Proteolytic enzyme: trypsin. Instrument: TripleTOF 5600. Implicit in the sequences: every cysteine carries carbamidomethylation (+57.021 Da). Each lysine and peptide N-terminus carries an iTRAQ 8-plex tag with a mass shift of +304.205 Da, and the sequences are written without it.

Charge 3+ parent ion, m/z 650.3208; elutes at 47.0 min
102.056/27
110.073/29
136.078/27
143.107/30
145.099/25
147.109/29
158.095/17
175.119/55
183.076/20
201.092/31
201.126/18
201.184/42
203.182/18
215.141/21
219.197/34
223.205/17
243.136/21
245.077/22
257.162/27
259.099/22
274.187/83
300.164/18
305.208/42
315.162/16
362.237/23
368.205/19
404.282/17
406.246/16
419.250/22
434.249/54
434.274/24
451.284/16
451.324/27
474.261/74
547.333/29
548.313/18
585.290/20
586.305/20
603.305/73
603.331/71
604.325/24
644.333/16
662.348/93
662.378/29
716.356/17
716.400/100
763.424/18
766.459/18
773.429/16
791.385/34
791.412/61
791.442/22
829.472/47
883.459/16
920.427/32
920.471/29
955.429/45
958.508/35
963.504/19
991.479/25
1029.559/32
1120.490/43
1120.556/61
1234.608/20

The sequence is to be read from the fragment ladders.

Taking the precursor at m/z 650.3208 with its charge of 3+, we get a neutral mass of 1947.941 Da.

With water plus a proton (19.018) as the starting point, the y ladder from the C-terminus reads:
y1 175.119: +156.101 = R
y2 274.187: +99.068 = V
y4 474.261: +200.074 = possibly A + E
y5 603.305: +129.044 = E
y6 716.400: +113.095 = L/I
y7 829.472: +113.072 = L/I
y8 958.508: +129.036 = E
y9 1029.559: +71.051 = A
Delta (MH+ - last y): 919.39 = residues left unassigned

b ladder (N-terminus first), start = proton (1.007):
b1 434.249: +433.242 = E with the terminal +304.21
b2 547.333: +113.084 = L/I
b3 662.378: +115.045 = D
b4 791.412: +129.034 = E
b6 991.479: +200.067 = possibly A + E

Between the cleavages of b 791.412 and y 1029.559, by the precursor mass: 128.98 = E

What the steps support is ELDEEAELLE<gap 200.074>VR; they leave the rest open. I and L are not distinguished.

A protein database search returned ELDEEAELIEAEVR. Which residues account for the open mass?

AE weighs 200.080, for the gap of 200.074.
The whole peptide comes to 1947.994 Da, against 1947.941 measured.

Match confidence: very high, 99%
Identified fragments: 102.056 imm(E) | 158.095 y1-17 | 175.119 y1 | 257.162 y2-17 | 274.187 y2 | 434.249 b1 | 474.261 y4 | 547.333 b2 | 585.290 y5-18 | 603.305 y5 | 644.333 y11(2+) | 662.378 b3 | 716.400 y6 | 791.412 b4 | 829.472 y7 | 958.508 y8 | 991.479 b6 | 1029.559 y9